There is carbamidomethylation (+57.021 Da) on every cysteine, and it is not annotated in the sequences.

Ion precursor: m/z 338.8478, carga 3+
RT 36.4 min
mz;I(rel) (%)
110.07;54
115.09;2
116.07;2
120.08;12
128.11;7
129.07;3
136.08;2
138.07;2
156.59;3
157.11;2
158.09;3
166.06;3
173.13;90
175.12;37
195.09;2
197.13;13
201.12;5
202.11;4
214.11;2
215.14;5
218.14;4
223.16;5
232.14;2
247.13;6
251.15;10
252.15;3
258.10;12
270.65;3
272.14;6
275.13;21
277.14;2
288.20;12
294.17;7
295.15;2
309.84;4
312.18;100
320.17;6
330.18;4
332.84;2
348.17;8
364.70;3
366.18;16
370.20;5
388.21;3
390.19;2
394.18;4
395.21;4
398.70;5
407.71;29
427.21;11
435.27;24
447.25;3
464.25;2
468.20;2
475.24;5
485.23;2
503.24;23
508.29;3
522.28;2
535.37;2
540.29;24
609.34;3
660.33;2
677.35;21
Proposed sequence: SIHHLDHR
Estimated confidence: secure, 99%
Calculated monoisotopic mass: 1013.5155 Da; Precursor mass error: +6.0 ppm; Protein match: Protein kinase C-binding protein NELL2 (NELL2, Q99435); Species: Homo sapiens; Measured neutral mass: 1013.522 Da; Order taken from the database: none
Interpreted peaks: y(1) (175.12), y(2) (312.18), y(2)²⁺ (156.59), y(3) (427.21), y(3)²⁺ (214.11), y(4) (540.29), y(4)²⁺ (270.65), y(5) (677.35), y(6)²⁺ (407.71), y(6)³⁺ (272.14), y(7)²⁺ (464.25), y(7)³⁺ (309.84), b(2) (201.12), b(4) (475.24), y(1)-H2O (157.11), y(1)-NH3 (158.09), y(2)-H2O (294.17), y(2)-NH3 (295.15), y(4)-H2O (522.28), y(5)-H2O²⁺ (330.18), y(6)-H2O²⁺ (398.70), b(3)-H2O (320.17), a(2) (173.13), a(4) (447.25), precursor-H2O³⁺ (332.84), internal-IH-CO (223.16), internal-HH-CO (247.13), internal-IH (251.15), internal-HH (275.13), internal-HLD (366.18), internal-IHH (388.21), internal-HHLD (503.24), H immonium (110.07)

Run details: Species sampled: Homo sapiens. Precursors were fragmented using HCD.